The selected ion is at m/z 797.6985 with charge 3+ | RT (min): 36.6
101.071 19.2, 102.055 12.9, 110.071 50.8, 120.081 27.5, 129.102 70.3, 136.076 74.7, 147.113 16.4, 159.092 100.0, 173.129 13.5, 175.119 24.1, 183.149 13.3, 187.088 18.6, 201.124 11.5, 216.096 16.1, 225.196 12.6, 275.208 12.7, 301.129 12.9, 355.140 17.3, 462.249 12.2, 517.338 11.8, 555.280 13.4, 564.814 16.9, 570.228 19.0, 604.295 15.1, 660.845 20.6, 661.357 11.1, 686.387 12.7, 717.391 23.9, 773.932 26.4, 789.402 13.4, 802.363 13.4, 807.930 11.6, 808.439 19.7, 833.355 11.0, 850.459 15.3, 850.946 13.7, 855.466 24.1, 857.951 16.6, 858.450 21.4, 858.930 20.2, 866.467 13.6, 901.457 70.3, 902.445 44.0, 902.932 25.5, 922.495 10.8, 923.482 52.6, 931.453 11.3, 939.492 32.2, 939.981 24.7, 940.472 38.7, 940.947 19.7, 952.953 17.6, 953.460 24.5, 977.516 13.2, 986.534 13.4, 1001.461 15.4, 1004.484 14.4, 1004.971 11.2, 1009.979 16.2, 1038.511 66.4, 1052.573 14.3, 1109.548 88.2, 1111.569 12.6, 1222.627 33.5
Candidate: EGWNTSIDCYLADGGYEELKK
Conf.: firm
Other possibilities: none
Mods: none | Formula: C105H155N25O37S | Monoisotopic mass: 2390.0736 Da | Precursor mass error: +0.0 ppm | Intensity explained: 50% | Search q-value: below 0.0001 | Organism: Akkermansia muciniphila | Neutral mass: 2390.074 Da | Residues the ladder does not order: E1-W3, S6-I7, D8-Y10, G15-E17, E18-L19
Peaks accounted for: 102.06 a1; 129.10 y1-H2O; 136.08 immonium Y; 147.11 y1; 159.09 immonium W; 173.13 internal SI-CO; 201.12 internal SI; 275.21 y2; 301.13 internal WN; 355.14 b3-H2O; 462.25 y8^2+; 517.34 y4; 555.28 y10^2+; 570.23 b5-H2O; 802.36 y14^2+; 866.47 y7; 902.45 y16^2+; 923.48 y8; 952.95 y17^2+; 953.46 y17^2+ isotope; 1001.46 y18-NH3^2+; 1009.98 y18^2+; 1038.51 y9; 1109.55 y10; 1222.63 y11

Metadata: Species of origin: Akkermansia muciniphila ATCC BAA-835. Conditions of this sample: strain: MucT (ATCC BAA-835); material: cells; medium: basal medium; treatment: vehicle control; time: 21 h. The enzyme used for digestion was trypsin. Run on Orbitrap Exploris 480, fragmented with HCD.